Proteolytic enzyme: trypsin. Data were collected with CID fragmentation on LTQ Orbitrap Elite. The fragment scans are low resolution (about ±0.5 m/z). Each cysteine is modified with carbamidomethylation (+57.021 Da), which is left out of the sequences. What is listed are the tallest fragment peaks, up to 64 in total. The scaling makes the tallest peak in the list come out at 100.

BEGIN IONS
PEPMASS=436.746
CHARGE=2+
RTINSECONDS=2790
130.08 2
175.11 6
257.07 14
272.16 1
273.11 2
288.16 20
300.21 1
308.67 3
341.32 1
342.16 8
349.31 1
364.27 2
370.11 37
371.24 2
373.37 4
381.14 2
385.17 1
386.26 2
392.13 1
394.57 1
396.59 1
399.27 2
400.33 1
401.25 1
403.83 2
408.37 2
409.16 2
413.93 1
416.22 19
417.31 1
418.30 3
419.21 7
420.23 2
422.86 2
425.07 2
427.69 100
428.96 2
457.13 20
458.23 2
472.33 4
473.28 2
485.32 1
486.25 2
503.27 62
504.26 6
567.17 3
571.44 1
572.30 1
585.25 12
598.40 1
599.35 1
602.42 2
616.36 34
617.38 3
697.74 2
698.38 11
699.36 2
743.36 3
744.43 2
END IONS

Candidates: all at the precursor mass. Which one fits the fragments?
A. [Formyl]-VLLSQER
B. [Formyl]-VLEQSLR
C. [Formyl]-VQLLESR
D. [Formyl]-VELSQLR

The answer is D.

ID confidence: 0.90
Fragment ions:
m/z 175.11: y1
m/z 257.07: b2
m/z 288.16: y2
m/z 308.67: y5 2+
m/z 342.16: a3
m/z 370.11: b3
m/z 371.24: b3 isotope
m/z 373.37: y6 2+
m/z 416.22: y3
m/z 417.31: y3 isotope
m/z 427.69: precursor-H2O 2+
m/z 457.13: b4
m/z 458.23: b4 isotope
m/z 486.25: y4-NH3
m/z 503.27: y4
m/z 504.26: y4 isotope
m/z 567.17: b5-H2O
m/z 585.25: b5
m/z 616.36: y5
m/z 617.38: y5 isotope
m/z 698.38: b6
m/z 699.36: b6 isotope